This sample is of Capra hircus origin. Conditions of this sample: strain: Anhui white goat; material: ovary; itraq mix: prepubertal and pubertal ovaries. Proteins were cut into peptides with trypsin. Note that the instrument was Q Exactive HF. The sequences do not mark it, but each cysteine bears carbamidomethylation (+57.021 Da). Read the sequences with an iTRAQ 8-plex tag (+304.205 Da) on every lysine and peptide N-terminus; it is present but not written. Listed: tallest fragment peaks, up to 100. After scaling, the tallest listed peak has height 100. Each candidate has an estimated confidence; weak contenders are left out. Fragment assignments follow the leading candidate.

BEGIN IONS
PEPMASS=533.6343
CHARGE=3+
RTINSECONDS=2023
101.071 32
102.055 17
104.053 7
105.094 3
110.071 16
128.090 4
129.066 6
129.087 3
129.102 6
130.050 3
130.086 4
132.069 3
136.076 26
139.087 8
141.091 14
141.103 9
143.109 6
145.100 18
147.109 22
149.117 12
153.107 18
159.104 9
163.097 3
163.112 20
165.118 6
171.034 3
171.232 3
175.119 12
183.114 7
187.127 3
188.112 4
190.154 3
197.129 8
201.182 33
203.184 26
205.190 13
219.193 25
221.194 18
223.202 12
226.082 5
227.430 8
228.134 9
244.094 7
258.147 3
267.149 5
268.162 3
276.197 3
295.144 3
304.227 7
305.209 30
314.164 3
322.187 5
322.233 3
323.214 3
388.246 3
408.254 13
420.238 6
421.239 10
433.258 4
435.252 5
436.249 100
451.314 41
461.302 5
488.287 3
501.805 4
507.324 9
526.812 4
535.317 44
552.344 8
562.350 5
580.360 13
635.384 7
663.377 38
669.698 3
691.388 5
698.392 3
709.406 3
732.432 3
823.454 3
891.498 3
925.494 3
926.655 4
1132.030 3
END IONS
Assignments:
  451.314 y_1
  580.360 y_2
  709.406 y_3
  823.454 y_4
  436.249 b_1
  535.317 b_2
  663.377 b_3
  562.350 y_2-18
  691.388 y_3-18
  408.254 a_1
  507.324 a_2
  635.384 a_3
  101.071 imm. Q
  102.055 imm. E
  104.053 imm. M
  305.209 tag ion
Candidate peptides:
#1 MVQLNEEK (confident)
Molecular formula: C55[13C]14H119N17[15N]2O21S | Precursor error: -9.3 ppm | Explained intensity: 41% | Cleavages seen: 7 of 7 | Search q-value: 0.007 | Precursor neutral mass: 1597.881 Da | Residues the ladder does not order: none